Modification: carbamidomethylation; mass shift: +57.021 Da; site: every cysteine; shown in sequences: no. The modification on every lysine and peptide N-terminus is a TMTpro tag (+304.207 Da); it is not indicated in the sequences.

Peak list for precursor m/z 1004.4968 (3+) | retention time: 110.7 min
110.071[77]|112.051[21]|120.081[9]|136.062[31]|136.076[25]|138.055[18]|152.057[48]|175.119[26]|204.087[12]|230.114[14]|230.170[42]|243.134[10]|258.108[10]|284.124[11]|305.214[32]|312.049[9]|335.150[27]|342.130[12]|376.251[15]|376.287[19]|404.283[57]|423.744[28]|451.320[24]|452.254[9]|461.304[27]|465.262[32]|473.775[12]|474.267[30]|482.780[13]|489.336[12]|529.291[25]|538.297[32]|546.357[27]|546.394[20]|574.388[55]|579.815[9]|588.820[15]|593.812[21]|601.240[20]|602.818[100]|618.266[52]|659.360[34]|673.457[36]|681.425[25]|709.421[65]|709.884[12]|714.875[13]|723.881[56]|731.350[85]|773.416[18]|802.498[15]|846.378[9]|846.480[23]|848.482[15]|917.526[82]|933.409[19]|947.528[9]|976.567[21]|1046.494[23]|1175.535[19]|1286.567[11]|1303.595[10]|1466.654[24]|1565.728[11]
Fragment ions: y1 +R 175.119; y2 +C 335.150; y5 +PGE 618.266; y6 +L 731.350; y7 +D 846.378; y8 +S 933.409; y9 +L 1046.494; y10 +E 1175.535; y11 +Q 1303.595; y12 +Y 1466.654; y13 +V 1565.728; b1 +A 376.251; b2 +L 489.336; b3 +G 546.357; b4 +Y 709.421; b5 +H 846.480; b5++ 423.744; b6 +T 947.528; b6++ 474.267; b7++ +Q 538.297; b8++ +E 602.818; b9++ +L 659.360; b10++ +E 723.881; b11++ +V 773.416; y5-NH3 601.240; y11-NH3 1286.567; b6-H2O++ 465.262; b7-H2O++ 529.291; b8-H2O++ 593.812; b10-H2O++ 714.875; a4 681.425; internal TQ 230.114; internal EL 243.134; internal QE 258.108; internal PGE 284.124; immonium H 110.071; immonium Y 136.076; whole tag 305.214
ID: ALGYHTQELEVYQELSDLPGECR (confidence 99%)
Modified residues: only the fixed ones
Share of listed intensity explained: 63%
Bonds covered: 20 of 22
Species: Homo sapiens
Precursor neutral mass: 3010.469 Da

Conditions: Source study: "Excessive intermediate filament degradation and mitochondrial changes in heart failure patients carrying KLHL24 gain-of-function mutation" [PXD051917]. The biological source of the sample is Homo sapiens. The protease used was trypsin. For these measurements the instrument was Orbitrap Exploris 480 and fragmentation was done by HCD.